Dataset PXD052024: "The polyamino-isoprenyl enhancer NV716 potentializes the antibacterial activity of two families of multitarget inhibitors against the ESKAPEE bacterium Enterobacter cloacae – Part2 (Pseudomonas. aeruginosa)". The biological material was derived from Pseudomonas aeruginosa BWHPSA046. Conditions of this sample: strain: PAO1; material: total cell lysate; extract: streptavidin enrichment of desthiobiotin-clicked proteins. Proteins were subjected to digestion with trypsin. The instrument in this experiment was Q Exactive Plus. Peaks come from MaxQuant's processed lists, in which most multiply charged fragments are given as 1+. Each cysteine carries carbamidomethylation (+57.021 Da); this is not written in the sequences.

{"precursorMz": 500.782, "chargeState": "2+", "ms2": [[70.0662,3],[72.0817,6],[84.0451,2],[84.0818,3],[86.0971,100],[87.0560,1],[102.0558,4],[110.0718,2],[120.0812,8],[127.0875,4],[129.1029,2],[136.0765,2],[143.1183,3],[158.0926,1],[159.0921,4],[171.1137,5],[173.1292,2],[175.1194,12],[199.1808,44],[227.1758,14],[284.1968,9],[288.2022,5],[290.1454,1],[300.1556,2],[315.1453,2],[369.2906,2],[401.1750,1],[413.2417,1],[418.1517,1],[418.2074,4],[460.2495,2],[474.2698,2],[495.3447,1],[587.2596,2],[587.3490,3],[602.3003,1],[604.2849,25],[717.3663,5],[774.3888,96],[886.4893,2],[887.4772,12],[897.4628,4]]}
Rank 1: LLGLWQDR
Probability correct: 0.99
Mods: none
Formula: C46H73N13O12
Backbone bonds with an ion: 7 of 7
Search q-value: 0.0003
Protein: NADH-quinone oxidoreductase subunit H (nuoH, Q9I0J5)
Residues: 39-46
Order not shown by the fragments: none
Matched peaks: 84.05 imm. Q-NH3; 86.10 imm. L/I; 143.12 internal LG-CO; 158.09 y1-NH3; 159.09 imm. W; 171.11 internal LG; 175.12 y1; 199.18 a2; 227.18 b2; 284.20 b3; 290.15 y2; 315.15 internal WQ; 401.18 y3-NH3; 418.21 y3; 587.26 y4-NH3; 604.28 y4; 717.37 y5; 774.39 y6; 887.48 y7